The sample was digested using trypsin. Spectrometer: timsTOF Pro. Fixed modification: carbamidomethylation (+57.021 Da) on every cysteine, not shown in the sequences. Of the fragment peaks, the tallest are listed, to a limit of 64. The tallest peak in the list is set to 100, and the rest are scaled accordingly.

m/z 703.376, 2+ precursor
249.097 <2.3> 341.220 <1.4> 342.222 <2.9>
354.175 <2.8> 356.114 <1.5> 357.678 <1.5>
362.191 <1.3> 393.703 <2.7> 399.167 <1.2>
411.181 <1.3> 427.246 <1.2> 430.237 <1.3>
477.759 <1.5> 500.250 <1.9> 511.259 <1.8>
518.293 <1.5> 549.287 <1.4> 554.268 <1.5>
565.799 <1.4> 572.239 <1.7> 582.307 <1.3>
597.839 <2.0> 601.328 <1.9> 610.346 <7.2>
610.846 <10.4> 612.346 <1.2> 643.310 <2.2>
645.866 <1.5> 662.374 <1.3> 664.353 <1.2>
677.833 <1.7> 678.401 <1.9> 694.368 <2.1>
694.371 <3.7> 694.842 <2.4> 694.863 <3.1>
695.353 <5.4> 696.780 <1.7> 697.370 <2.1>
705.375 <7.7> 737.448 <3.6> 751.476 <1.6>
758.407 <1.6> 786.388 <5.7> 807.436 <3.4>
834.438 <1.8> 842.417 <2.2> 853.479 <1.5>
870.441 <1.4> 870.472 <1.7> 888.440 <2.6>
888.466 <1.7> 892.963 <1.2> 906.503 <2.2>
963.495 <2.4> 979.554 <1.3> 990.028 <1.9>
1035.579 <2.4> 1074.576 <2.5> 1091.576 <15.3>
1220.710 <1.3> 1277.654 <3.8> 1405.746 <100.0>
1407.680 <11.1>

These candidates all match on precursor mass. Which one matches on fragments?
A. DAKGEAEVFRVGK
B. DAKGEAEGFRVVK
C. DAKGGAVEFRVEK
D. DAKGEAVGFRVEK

Result: C, DAKGGAVEFRVEK. Matches (b and y ions) = 3 for A, 3 for B, 8 for C and 5 for D.

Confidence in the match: very high, 99%
Explained peaks:
354.175,b4-H2O
500.250,b6
565.799,b11²⁺
601.328,y11-H2O²⁺
610.346,y11²⁺
610.846,y11²⁺ isotope
645.866,y12²⁺
678.401,y5
694.371,prec-H2O²⁺
694.863,prec-NH3²⁺
807.436,y6
906.503,y7
1074.576,y10-NH3
1091.576,y10
1405.746,prec